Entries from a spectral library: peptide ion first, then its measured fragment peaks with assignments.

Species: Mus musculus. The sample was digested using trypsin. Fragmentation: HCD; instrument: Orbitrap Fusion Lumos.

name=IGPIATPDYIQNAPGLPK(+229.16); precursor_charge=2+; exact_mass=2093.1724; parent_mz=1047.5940
136.076 167 immonium Y
155.081 851 int. GP
173.092 137 int. AT
178.204 370
183.149 2264 int. PI-CO
195.149 117
197.128 193
211.144 576 int. PI
213.087 941 int. PD
223.144 295
226.119 171 int. APG
228.171 104
230.170 1078 tag ion
240.171 1042 a3
242.150 146 int. IQ
243.109 186 int. QN
249.160 136
250.155 181 b3-H2O
268.166 1320 b3
279.098 101 int. DY
282.181 528 int. PIA
285.192 110
294.182 237
311.208 475
314.135 196 int. TPD
314.146 241 int. QNA
316.200 129
323.208 152
334.176 121
336.228 308
339.203 766 int. GPIA
348.156 176
351.203 346
353.255 544 a4
356.193 111 int. IQN
365.219 441 int. PGLP
367.161 117
376.151 1589 int. PDY
376.276 726 y1
379.271 154
381.250 146 b4
383.229 302 int. PIAT
394.245 125
407.265 295
411.261 114
412.256 182
419.266 140
422.240 509
424.292 239 a5
427.230 134 int. IQNA
440.251 309
443.229 173
449.203 200
452.287 163 b5
459.188 131
461.240 439
472.326 197
473.329 10000 y2
477.198 298 int. TPDY
489.235 567 int. PDYI
490.303 186
506.261 113
507.329 238
525.340 164
530.225 149
535.324 450 b6-H2O
562.287 118
572.272 149
581.304 114
586.413 522 y3
590.287 213
615.314 101
617.293 425 int. PDYIQ
643.309 283
643.434 624 y4
686.314 113
714.309 200
722.478 134
731.336 242 int. PDYIQN
739.484 115
740.487 8018 y5
774.379 112
785.348 207
802.373 541
811.524 1267 y6
925.567 746 y7
957.446 106
1035.614 122
1036.601 479 y8-NH3
1053.625 558 y8
1070.534 101
1166.709 229 y9
1167.712 288 y9 iso1
1329.772 133 y10
1330.775 174 y10 iso1
1445.801 103
1525.829 174
1541.851 271 y12
1542.854 739
1643.899 112
Estimated probability: 0.99

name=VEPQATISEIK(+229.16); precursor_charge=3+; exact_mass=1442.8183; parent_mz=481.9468
120.081 181
136.076 170
154.050 109
171.076 231
173.128 361
175.119 149
178.199 362
178.206 420
182.129 175
183.076 106
183.113 596
187.144 230 int. TI-CO
188.159 126
189.087 627 int. SE-CO
197.128 427 int. TI-H2O
198.124 521 int. PQ-CO
199.071 583 int. SE-H2O
200.103 196 int. QA
201.123 1787 a2
209.092 109
215.139 246 int. TI
217.082 753 int. SE
226.119 2986 int. PQ
229.118 922 b2
230.170 2712 tag ion
243.145 133
245.181 379 y2²⁺
248.181 1090
257.171 383
263.192 2318
278.113 119
283.140 359
284.124 109
284.160 157
297.156 2100 int. PQA
298.140 107
312.155 179
329.736 109
331.254 226
336.762 122
337.151 576
353.182 158
354.178 134
359.249 245 y1-NH3
363.167 308
368.220 118
369.188 366
370.208 156
375.273 209
376.256 115
376.261 113
376.276 10000 y1
377.238 185
380.193 2469
381.177 147
386.260 154
398.203 931 int. PQAT
400.559 209
408.188 182
432.188 174
450.199 120
454.230 180 b4
455.732 175
465.282 137
475.344 114
487.306 126
489.360 5435 y2
491.225 348
493.277 353
497.272 156 a5
509.236 286
511.288 215 int. PQATI
513.335 497
514.297 237
525.267 315 b5
560.397 201
562.298 129
580.308 264
593.859 124
598.320 161 a6
600.392 634 y3-H2O
608.304 309 b6-H2O
618.402 1527 y3
626.314 325 b6
643.432 213
644.937 155
645.405 107
647.429 467
669.449 165
670.453 208
673.445 327
687.424 423 y4-H2O
705.434 2954 y4
744.482 143
746.498 262
818.518 467 y5
901.557 131 y6-H2O
919.566 306 y6
972.591 125 y7-H2O
990.602 458 y7
Estimated probability: 0.99

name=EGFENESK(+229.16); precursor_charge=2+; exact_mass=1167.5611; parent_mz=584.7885
120.081 8950 immonium F
120.086 168
136.076 640
141.066 228
159.076 260 a2
169.061 909 b2-H2O
171.076 184
176.160 163
177.102 866 int. GF-CO
178.199 684
178.205 997
187.071 1450 b2
195.077 174
199.071 657 int. ES-H2O
201.124 149
205.097 571 int. GF
207.080 273
211.071 210
216.098 185 int. EN-CO
217.064 181
217.082 162 int. ES
224.104 142
226.082 789 int. EN-H2O
227.066 479
228.098 216
230.170 2573 tag ion
235.074 876
239.066 270
241.082 268
244.093 739 int. EN
245.077 258
249.123 793 int. FE-CO
259.093 154
277.118 1451 int. FE
288.134 1160
306.111 381
313.244 278
316.129 646 b3-H2O
322.103 243
330.270 196
334.140 804 b3
335.689 163
338.098 230
339.129 303
376.276 5571 y1
379.125 267
382.693 162
385.134 189
391.161 371 int. FEN
391.698 255
395.120 209
413.130 182
445.171 230 b4-H2O
445.297 421 y2-H2O
452.804 228
454.240 141
462.305 213
463.182 598 b4
463.308 10000 y2
473.293 210
487.182 145
505.318 880
514.194 269
519.793 261
532.204 334
539.339 696
566.862 230
574.339 1746 y3-H2O
592.350 4458 y3
592.386 269
602.335 393
605.344 171
618.402 431
619.405 601
650.369 145
668.383 287
672.342 147
688.258 168 b6-H2O
688.381 311 y4-H2O
689.367 1451 y4-NH3
699.350 235
706.393 5972 y4
717.361 244
733.429 753
734.432 785
782.387 269
797.422 347
800.398 938
817.425 1175 y5-H2O
818.409 1377 y5-NH3
818.465 182
820.466 173
828.393 154
835.435 2654 y5
845.467 184
846.403 578
863.475 829
934.511 461
982.504 261 y6
1021.545 252
Estimated probability: 0.99

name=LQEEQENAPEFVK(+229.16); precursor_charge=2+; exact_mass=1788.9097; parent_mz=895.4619
178.202 1649
195.077 117
199.108 144 int. PE-CO
208.097 161
212.103 151
213.087 180
223.071 102
225.123 658 b2-NH3
227.102 659 int. PE
230.113 192 int. QE-CO
230.170 1342 tag ion
231.097 150 int. EE-CO
240.098 887 int. QE-H2O
241.082 1263 int. EE-H2O
242.150 1659 b2
244.093 164 int. EN
258.108 1334 int. QE
259.092 198 int. EE
288.203 221
297.119 101 int. ENA-H2O
308.160 152
310.103 106
315.130 214 int. ENA
326.171 290
337.114 108
341.145 132
351.130 296
352.114 482
353.182 184 b3-H2O
354.141 200 int. QEN-H2O
354.166 253 b3-NH3
355.125 484
369.140 1109 int. QEE-H2O
370.124 240
371.192 709 b3
372.151 245 int. QEN
374.171 679 int. PEF
376.276 3762 y1
387.151 903 int. QEE
397.136 139
424.758 105
425.178 163
426.162 366
437.203 165
443.188 160 int. QENA
445.244 111
463.146 129
465.197 117
475.344 1975 y2
480.172 164
482.225 115 b4-H2O
483.184 119
483.207 107 b4-NH3
497.199 135
498.183 311
500.234 290 b4
554.221 236
572.230 152
593.256 125
611.266 121 b5-NH3
619.345 167
622.412 2323 y3
627.226 130
628.295 109 b5
646.390 105
647.393 167
666.235 105
683.263 203
691.382 119
701.273 130
733.444 285 y4-H2O
751.454 782 y4
761.436 135
812.487 219
830.496 320 y5-H2O
847.504 120
848.507 10000 y5
901.534 101 y6-H2O
919.544 2079 y6
929.528 133
942.413 112 b8
1016.495 128
1016.561 218 y7-NH3
1033.587 1533 y7
1044.556 114
1144.618 216 y8-H2O
1145.603 256 y8-NH3
1162.629 992 y8
1273.662 268 y9-NH3
1290.687 332 y9
1419.733 157 y10
1548.765 193 y11
Estimated probability: 0.99

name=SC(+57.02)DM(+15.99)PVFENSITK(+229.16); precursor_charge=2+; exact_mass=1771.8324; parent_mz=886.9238
120.081 329 immonium F
140.412 209
157.061 398
169.134 1953 int. PV-CO
178.200 267
181.097 220
182.045 692
197.128 1226 int. PV
213.033 362
220.075 381 a2
230.170 2286 tag ion
245.095 311 int. M(+15.99)P
246.043 311
248.070 1591 b2
249.123 273 int. FE-CO
254.077 190
263.070 1166 int. DM(+15.99)
272.088 2561
276.065 569 int. C(+57.02)D
277.118 524 int. FE
280.166 258
313.114 179
332.091 430
342.076 410
344.164 399 int. M(+15.99)PV
344.197 789 int. PVF
345.086 316 b3-H2O
359.102 283
360.086 848
363.097 7471 b3
376.276 3564 y1
391.162 291 int. FEN
405.090 214
406.074 228
417.144 194
418.140 303
423.101 1011 int. C(+57.02)DM(+15.99)
431.196 275
445.245 228
446.134 308 b4-CH4SO
459.191 225 int. DM(+15.99)PV
459.313 229 y2-H2O
460.183 317
473.240 732 int. PVFE
477.324 7002 y2
478.194 262 int. FENS
492.122 370 b4-H2O
510.133 2500 b4
542.261 179
543.187 764 b5-CH4SO
559.218 285
564.179 264
570.256 183
587.283 320 int. PVFEN
590.408 2656 y3
596.250 225
607.185 279 b5
612.179 176
614.260 1317
624.245 172
632.361 259 y9²⁺
639.278 185
642.255 1432 b6-CH4SO
656.304 329
657.288 270
659.430 320 y4-H2O
673.880 213
674.314 437 int. PVFENS
677.440 4075 y4
678.259 192 a6
706.253 247 b6
757.430 185
761.329 386
773.472 305 y5-H2O
774.456 767 y5-NH3
789.324 416 b7-CH4SO
791.482 5742 y5
838.430 169
845.919 334
854.924 3118 precursor-CH4SO²⁺
890.371 221
902.514 1317 y6-H2O
903.498 663 y6-NH3
918.365 300 b8-CH4SO
920.525 5771 y6
931.493 289
1031.570 354
1032.555 237
1034.553 183
1049.582 606 y7-H2O
1050.567 950 y7-NH3
1067.593 10000 y7
1148.648 188 y8-H2O
1149.633 226 y8-NH3
1166.661 1549 y8
1245.703 539 y9-H2O
1246.688 718 y9-NH3
1263.714 6567 y9
1346.751 221 y10-CH4SO
1461.779 267 y11-CH4SO
Estimated probability: 0.99

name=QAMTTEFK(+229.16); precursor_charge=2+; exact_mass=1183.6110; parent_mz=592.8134
120.081 109 immonium F
154.097 1837
155.081 2000
157.097 195
160.079 225
167.082 326
169.134 582
172.108 2371 a2
173.150 118
175.090 199
175.108 287 int. TT-CO
176.160 136
178.200 517
178.207 111
182.092 3306 b2-H2O
183.076 684 b2-NH3
183.149 949
185.092 1170 int. TT-H2O
197.128 246
200.103 2524 b2
203.103 775 int. TT
205.101 465 int. MT-CO
211.144 273
213.087 224 int. TE-H2O
215.085 443 int. MT-H2O
220.108 112
230.170 2389 tag ion
231.097 1088 int. TE
231.113 184
233.095 623 int. MT
237.168 227
238.118 157
268.129 202
272.107 111
286.122 149 int. AMT-H2O
288.138 116
296.106 119
296.124 136
298.122 289
304.132 156 int. AMT
313.133 894 b3-H2O
313.244 129
314.117 1564 b3-NH3
316.133 260
328.151 351
330.270 153
331.144 1656 b3
363.739 115
369.159 244
370.154 187
372.745 325
376.276 6240 y1
387.170 192
396.170 597
396.727 191
397.154 690
409.734 543
414.181 236 b4-H2O
415.165 559 b4-NH3
447.313 474
454.176 146
470.207 145
473.329 1495
479.208 227
480.191 864
497.218 221
498.202 496
522.342 121
523.344 10000 y2
548.361 1726
574.803 345
583.808 923 precursor-H2O²⁺
603.760 128
626.261 155
634.376 1469 y3-H2O
644.271 290 b6-H2O
647.429 410
652.387 6162 y3
691.395 125
709.408 343
717.414 139
735.424 515 y4-H2O
744.482 3164
753.434 7397 y4
792.444 159
810.455 477
818.460 521
836.471 551 y5-H2O
854.481 6548 y5
864.466 165
923.485 123
941.498 187
949.500 158
954.617 151
967.511 635 y6-H2O
985.522 4709 y6
1009.479 198
1013.427 264
1056.559 889 y7
1070.448 317
Estimated probability: 0.99